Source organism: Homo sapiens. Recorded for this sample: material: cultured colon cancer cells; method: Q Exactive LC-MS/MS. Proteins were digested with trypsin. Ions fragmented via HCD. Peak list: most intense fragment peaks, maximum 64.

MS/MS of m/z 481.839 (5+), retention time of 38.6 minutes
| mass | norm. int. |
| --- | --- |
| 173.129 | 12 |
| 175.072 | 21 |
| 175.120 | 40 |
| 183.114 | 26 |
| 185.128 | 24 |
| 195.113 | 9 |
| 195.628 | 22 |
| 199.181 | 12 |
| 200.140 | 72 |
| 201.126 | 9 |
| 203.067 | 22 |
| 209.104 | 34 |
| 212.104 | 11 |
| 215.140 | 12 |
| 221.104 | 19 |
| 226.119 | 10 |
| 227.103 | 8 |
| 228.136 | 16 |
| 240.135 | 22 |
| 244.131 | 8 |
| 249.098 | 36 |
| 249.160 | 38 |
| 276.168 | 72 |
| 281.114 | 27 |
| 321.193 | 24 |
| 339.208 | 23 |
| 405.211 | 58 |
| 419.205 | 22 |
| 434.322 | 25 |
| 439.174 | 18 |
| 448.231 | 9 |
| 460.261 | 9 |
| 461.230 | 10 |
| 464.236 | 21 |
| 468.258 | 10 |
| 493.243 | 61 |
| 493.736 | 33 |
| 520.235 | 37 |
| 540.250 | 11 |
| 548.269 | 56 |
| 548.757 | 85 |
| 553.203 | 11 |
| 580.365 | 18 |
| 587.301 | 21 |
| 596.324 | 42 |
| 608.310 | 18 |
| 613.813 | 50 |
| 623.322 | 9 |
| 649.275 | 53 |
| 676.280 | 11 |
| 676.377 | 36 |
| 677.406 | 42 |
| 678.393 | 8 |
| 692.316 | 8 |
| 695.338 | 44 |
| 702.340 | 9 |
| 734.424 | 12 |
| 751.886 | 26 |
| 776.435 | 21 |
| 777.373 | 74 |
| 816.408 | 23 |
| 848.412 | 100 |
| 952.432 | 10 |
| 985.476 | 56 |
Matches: {"NLSDSEKELYIQHAKEDETR": "99%"}
Modified residues: none; Calculated mass: 2404.1506 Da; Protein match: Transcription factor A, mitochondrial (TFAM, Q00059); Protein's organism: Homo sapiens; Measured neutral mass: 2404.159 Da; Residues the ladder does not order: N1-L2, S3-E6, I11-Q12
Fragment annotation: internal-LS-CO 173.129, internal-SD-CO 175.072, y1+ 175.120, internal-LS-H2O 183.114, a2+ 200.140, internal-LS 201.126, internal-SD 203.067, internal-HA 209.104, b2+ 228.136, y2+ 276.168, y3+ 405.211, y8++ 493.243, y4+ 520.235, y9-H2O++ 548.269, y9-NH3++ 548.757, y14+++ 587.301, y10++ 613.813, y5+ 649.275, y11++ 695.338, b12-NH3++ 702.340, y12++ 751.886, y6+ 777.373, y13++ 816.408, y7+ 848.412, y8+ 985.476